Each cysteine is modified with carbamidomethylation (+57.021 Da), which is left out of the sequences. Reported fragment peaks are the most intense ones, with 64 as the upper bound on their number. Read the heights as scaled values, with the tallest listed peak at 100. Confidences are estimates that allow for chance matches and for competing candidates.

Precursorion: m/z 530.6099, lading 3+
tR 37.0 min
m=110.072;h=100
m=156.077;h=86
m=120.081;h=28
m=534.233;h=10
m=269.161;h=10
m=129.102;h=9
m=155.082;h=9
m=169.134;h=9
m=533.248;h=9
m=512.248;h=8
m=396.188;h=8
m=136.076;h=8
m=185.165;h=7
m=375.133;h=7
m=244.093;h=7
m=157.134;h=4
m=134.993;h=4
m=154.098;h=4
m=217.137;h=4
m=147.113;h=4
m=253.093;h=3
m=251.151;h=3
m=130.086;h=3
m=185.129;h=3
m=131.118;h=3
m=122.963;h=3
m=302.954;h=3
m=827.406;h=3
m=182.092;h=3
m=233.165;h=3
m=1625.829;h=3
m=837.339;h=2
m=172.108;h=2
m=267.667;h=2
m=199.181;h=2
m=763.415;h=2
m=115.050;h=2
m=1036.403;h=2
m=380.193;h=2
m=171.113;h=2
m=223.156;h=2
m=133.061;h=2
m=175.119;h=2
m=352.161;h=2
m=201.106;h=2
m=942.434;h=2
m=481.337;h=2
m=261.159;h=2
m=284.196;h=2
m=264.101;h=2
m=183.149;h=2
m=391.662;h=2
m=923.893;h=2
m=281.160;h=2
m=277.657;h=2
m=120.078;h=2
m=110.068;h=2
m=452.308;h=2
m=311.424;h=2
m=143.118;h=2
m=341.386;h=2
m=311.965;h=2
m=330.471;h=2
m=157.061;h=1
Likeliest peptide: QAVDHLVALMDQLH
Certainty: 0.90
Mods: none | Precursor mass error: +3.0 ppm | Explained intensity: 65% | Cleavages seen: 4 of 13 | Protein: Phosphocarrier protein HPr (DYL72_12465, A0A191W2J9) | Location: 72-85 | Organism: Vibrio anguillarum | Residues whose order the peaks leave open: Q1-V7, A8-M10, D11-Q12
Labelled peaks: 156.077 (y1+), 269.161 (y2+), 512.248 (y4+), 827.406 (y7+), 763.415 (b7+), 251.151 (y2-H2O+), 380.193 (y3-NH3+), 182.092 (b2-H2O+), 281.160 (b3-H2O+), 396.188 (b4-H2O+), 533.248 (b5-H2O+), 534.233 (b5-NH3+), 172.108 (a2+), 143.118 (int(AV-CO)), 157.134 (int(AL-CO)), 171.113 (int(AV)), 185.129 (int(AL)), 244.093 (int(DQ)), 253.093 (int(DH)), 284.196 (int(LVA)), 352.161 (int(VDH)), 375.133 (int(MDQ)), 110.072 (immonium H)

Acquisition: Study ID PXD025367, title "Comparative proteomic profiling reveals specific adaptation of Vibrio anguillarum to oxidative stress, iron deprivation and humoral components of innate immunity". The biological material was derived from Vibrio anguillarum. Proteins were cut into peptides with trypsin. Which instrument and fragmentation? Q Exactive and HCD.